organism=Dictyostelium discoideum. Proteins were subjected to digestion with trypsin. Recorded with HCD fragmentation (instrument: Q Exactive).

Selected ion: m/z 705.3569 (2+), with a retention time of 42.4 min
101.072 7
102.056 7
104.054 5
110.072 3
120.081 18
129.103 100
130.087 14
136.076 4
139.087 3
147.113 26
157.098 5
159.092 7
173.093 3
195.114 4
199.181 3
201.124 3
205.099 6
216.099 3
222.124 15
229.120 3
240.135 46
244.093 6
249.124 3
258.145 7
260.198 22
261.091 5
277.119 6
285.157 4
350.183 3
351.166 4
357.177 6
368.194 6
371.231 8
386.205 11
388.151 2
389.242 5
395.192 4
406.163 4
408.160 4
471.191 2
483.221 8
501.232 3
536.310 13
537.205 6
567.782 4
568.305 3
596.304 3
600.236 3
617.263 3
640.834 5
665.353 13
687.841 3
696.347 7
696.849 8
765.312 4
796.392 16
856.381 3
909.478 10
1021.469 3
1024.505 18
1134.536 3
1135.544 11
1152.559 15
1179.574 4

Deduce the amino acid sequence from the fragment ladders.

Precursor m/z 705.3569, charge 2+, neutral mass 1408.699 Da.

For the y series, read from the C-terminus and start from water plus a proton (19.018):
y1 147.113: +128.095 = K
y2 260.198: +113.085 = L/I
y3 389.242: +129.044 = E
y4 536.310: +147.068 = F
y5 665.353: +129.043 = E
y6 796.392: +131.039 = M
y7 909.478: +113.086 = L/I
y8 1024.505: +115.027 = D
y9 1152.559: +128.054 = Q
From the end of the y ladder to the whole peptide (MH+): 257.15 = possibly E + K, or R + T (order not shown)

We read the b series from the N-terminus, starting from a proton (1.007):
b2 258.145: +257.138 = possibly E + K, or R + T (order not shown)
b3 386.205: +128.060 = Q
b4 501.232: +115.027 = D
b ion 1021.469: +520.237 = an unread stretch
Gap between the last b ion and the whole peptide (MH+, less water): 370.23 = an unread stretch

That gives <gap 257.138>QDLMEFELK; these steps do not settle the rest. L = Leu or Ile.

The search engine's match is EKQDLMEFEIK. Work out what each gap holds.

- EK: calculated 257.138, observed 257.138
The peptide's calculated mass is 1408.691 Da.

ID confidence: very high, 99%
Peak assignments:
101.072	imm. Q
102.056	a(1)
104.054	imm. M
120.081	imm. F
129.103	y(1)-H2O
130.087	y(1)-NH3
147.113	y(1)
201.124	internal DL-CO
216.099	internal QD-CO
229.120	internal DL
240.135	b(2)-H2O
244.093	internal QD
249.124	internal EF-CO
258.145	b(2)
260.198	y(2)
261.091	internal ME
277.119	internal EF
357.177	internal QDL
368.194	b(3)-H2O
371.231	y(3)-H2O
386.205	b(3)
388.151	internal EFE-H2O
389.242	y(3)
406.163	internal EFE
408.160	internal MEF
483.221	b(4)-H2O
501.232	b(4)
536.310	y(4)
537.205	internal MEFE
567.782	y(9)-H2O²⁺
596.304	b(5)-H2O
640.834	y(10)²⁺
665.353	y(5)
696.347	precursor-H2O²⁺
696.849	precursor-H2O²⁺ iso1
796.392	y(6)
909.478	y(7)
1021.469	b(8)
1024.505	y(8)
1135.544	y(9)-NH3
1152.559	y(9)